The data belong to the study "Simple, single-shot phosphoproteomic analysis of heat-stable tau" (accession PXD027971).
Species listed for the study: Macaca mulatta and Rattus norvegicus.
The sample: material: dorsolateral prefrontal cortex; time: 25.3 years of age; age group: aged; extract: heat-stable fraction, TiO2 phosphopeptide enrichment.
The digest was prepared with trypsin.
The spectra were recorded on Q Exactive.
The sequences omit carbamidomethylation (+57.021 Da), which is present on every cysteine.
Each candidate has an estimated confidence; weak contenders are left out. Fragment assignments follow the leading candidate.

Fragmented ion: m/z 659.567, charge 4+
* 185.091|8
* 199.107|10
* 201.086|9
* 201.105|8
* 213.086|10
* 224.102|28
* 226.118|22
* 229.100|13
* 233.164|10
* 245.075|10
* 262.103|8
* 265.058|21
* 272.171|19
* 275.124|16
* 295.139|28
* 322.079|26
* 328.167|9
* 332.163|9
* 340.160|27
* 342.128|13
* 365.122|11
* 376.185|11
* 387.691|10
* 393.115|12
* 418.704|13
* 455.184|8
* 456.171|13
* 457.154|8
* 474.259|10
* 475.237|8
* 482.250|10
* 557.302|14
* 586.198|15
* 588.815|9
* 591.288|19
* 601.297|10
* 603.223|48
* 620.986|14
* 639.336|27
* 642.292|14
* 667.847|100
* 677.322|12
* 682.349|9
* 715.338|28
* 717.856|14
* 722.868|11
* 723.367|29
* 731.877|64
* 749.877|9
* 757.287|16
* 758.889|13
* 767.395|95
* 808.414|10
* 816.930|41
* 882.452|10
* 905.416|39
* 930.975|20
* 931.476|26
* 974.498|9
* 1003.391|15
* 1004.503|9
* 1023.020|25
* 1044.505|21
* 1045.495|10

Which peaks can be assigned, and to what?
y2 at 272.17, y5 at 557.30, y8^2+ at 474.26, y10^2+ at 588.82, y11^2+ at 639.34, y12^2+ at 667.85, y13^2+ at 731.88, y14^2+ at 767.40, y15^2+ at 816.93, y16^2+ at 882.45, y17^2+ at 930.98, y17^3+ at 620.99, y18^2+ at 974.50, y19^2+ at 1023.02, y19^3+ at 682.35, b2 at 265.06, b3 at 322.08, b4 at 393.12, b10 at 1003.39, y13-18^2+ at 722.87, y13-17^2+ at 723.37, y14-17^2+ at 758.89, y15-17^2+ at 808.41, b3-98 at 224.10, b4-98 at 295.14, b8-98 at 677.32, b8-18 at 757.29, b10-98 at 905.42, a4 at 365.12, internal PS at 185.09, internal PT at 199.11, internal PM-28 at 201.11, internal PGA at 226.12, internal PM at 229.10, internal PMV at 328.17, y17^2+ 13C at 931.48

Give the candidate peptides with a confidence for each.
- S[Phospho]PGAPTPSPMVAQGTQTPHRPSTPR (98%)

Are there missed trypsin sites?
None.

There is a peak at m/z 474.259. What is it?
The signal at m/z 474.259 corresponds to y8^2+, namely the last 8 residues (PHRPSTPR), charge 2+.

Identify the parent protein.
Zinc finger piccolo-type domain-containing protein (EGK_11633, G7MIM0, Macaca mulatta), residues 1534 to 1558; number of other genes with the same peptide: 1.

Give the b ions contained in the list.
b2, b3, b4 and b10.